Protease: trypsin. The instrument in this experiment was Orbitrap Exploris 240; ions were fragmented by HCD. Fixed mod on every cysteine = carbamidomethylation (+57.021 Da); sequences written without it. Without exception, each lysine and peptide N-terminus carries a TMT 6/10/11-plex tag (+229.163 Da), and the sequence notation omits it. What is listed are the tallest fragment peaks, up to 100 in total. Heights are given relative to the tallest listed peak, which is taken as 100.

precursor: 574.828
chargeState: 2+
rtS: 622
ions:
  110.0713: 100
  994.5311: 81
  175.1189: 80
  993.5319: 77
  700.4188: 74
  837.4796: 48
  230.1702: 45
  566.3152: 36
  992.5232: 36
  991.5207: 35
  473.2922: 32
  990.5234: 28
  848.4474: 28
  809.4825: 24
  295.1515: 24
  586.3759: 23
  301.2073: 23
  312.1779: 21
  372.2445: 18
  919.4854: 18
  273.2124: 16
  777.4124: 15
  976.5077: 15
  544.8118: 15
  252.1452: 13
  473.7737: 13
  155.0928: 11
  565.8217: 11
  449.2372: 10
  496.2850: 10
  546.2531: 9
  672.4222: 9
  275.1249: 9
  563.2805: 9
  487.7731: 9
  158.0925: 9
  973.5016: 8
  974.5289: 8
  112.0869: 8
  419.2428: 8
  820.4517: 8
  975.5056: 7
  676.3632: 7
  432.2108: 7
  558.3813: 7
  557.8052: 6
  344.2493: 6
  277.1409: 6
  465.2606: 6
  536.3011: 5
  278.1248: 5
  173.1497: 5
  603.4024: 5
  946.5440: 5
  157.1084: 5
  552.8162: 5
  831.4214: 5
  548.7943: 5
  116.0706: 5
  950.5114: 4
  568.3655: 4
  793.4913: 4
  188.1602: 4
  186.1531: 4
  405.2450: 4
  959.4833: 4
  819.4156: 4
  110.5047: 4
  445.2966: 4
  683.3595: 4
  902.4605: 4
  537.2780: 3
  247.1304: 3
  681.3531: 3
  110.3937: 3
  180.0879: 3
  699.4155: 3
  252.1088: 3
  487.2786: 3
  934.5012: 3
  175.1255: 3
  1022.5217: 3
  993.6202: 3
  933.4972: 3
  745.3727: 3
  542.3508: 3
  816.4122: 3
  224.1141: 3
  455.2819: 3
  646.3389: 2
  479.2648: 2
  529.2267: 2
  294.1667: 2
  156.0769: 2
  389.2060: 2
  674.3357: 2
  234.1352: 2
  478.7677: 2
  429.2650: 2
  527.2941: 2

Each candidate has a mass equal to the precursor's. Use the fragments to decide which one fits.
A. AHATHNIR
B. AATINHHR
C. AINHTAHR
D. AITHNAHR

Candidate B. Counting the matched b and y ions gives 5 for A, 17 for B, 8 for C and 8 for D.

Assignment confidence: near certain
Fragment assignments:
* 175.12 = y1
* 312.18 = y2
* 449.24 = y3
* 563.28 = y4
* 676.36 = y5
* 777.41 = y6
* 389.21 = y6 2+
* 848.45 = y7
* 301.21 = b1
* 372.24 = b2
* 473.29 = b3
* 586.38 = b4
* 700.42 = b5
* 837.48 = b6
* 419.24 = b6 2+
* 974.53 = b7
* 487.77 = b7 2+
* 157.11 = y1-H2O
* 158.09 = y1-NH3
* 294.17 = y2-H2O
* 295.15 = y2-NH3
* 432.21 = y3-NH3
* 546.25 = y4-NH3
* 831.42 = y7-NH3
* 455.28 = b3-H2O
* 568.37 = b4-H2O
* 820.45 = b6-NH3
* 478.77 = b7-H2O 2+
* 273.21 = a1
* 344.25 = a2
* 445.30 = a3
* 558.38 = a4
* 672.42 = a5
* 809.48 = a6
* 946.54 = a7
* 565.82 = p-H2O 2+
* 566.32 = p-NH3 2+
* 224.11 = internal-NH-CO
* 247.13 = internal-HH-CO
* 252.11 = internal-NH
* 275.12 = internal-HH
* 110.07 = immonium H
* 112.09 = immonium R-NH3
* 230.17 = cleaved tag
* 479.26 = b7-H2O 2+ isotope